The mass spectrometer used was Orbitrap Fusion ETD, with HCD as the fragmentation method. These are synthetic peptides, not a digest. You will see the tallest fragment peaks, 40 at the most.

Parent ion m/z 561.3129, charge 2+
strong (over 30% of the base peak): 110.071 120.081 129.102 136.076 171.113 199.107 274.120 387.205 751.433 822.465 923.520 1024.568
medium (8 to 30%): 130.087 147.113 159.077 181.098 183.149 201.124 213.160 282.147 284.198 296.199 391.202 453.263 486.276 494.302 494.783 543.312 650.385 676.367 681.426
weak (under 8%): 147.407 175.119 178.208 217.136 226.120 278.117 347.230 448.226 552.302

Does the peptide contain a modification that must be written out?
No, none to report.

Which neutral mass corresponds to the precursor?
M = (m/z − 1.00728) × 2 = 1120.611 Da.

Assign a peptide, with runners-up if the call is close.
PTTATGVFSLK
Est. probability: 0.99
Next best: none found

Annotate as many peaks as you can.
y1 147.113
y3 347.230
y4 494.302
y6 650.385
y7 751.433
y8 822.465
y9 923.520
y10 1024.568
b2 199.107
y1-H2O 129.102
y1-NH3 130.087
y9-H2O++ 453.263
b2-H2O 181.098
b3-H2O 282.147
a2 171.113
parent-H2O++ 552.302
internal-TG 159.077
internal-SL 201.124
internal-GVFS 391.202
imm(F) 120.081

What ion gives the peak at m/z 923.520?
What appears at m/z 923.520 is y9, namely the last 9 residues (TATGVFSLK), charge 1+.

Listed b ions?
b2.